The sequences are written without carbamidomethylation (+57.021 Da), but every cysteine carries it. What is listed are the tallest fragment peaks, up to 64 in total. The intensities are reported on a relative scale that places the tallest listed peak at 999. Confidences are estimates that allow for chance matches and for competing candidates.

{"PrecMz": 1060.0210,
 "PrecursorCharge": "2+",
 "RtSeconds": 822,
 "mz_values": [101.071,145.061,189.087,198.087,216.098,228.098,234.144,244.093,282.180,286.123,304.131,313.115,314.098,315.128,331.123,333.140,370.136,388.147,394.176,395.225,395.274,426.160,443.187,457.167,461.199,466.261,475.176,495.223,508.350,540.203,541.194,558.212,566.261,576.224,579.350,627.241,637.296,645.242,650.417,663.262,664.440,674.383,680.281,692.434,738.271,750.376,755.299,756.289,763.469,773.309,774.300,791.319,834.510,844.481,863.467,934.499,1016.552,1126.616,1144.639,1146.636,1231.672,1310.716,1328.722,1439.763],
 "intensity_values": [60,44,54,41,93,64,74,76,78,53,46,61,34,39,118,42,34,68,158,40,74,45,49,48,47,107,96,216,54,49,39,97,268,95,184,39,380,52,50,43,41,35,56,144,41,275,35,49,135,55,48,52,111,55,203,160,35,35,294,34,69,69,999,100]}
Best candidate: TSGSQDSQPSPLALLAATCSK (confident, 99%)
Modified residues: only the fixed ones | Molecular formula: C87H147N25O34S | Theoretical neutral mass: 2118.0263 Da | Backbone bonds with an ion: 16 of 20 | Precursor neutral mass: 2118.027 Da
What each peak is: 101.071 immonium Q; 145.061 internal-SG; 189.087 b2; 198.087 internal-SQ-H2O; 216.098 internal-SQ; 228.098 b3-H2O; 234.144 y2; 244.093 internal-QD; 282.180 internal-PLA; 313.115 internal-SQD-H2O; 315.128 b4-H2O; 331.123 internal-SQD; 333.140 b4; 388.147 internal-GSQD; 394.176 y3; 395.225 internal-PSPL; 443.187 b5-H2O; 461.199 b5; 495.223 y4; 508.350 internal-PLALL; 558.212 b6-H2O; 566.261 y5; 576.224 b6; 579.350 internal-PSPLAL; 637.296 y6; 645.242 b7-H2O; 663.262 b7; 750.376 y7; 773.309 b8-H2O; 791.319 b8; 863.467 y8; 934.499 y9; 1126.616 y11-H2O; 1144.639 y11; 1231.672 y12; 1310.716 y13-H2O; 1328.722 y13; 1439.763 y14-NH3

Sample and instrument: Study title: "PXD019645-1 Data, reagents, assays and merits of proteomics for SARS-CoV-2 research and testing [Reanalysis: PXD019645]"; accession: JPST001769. Digestion protease: trypsin. Measured on Orbitrap Fusion Lumos.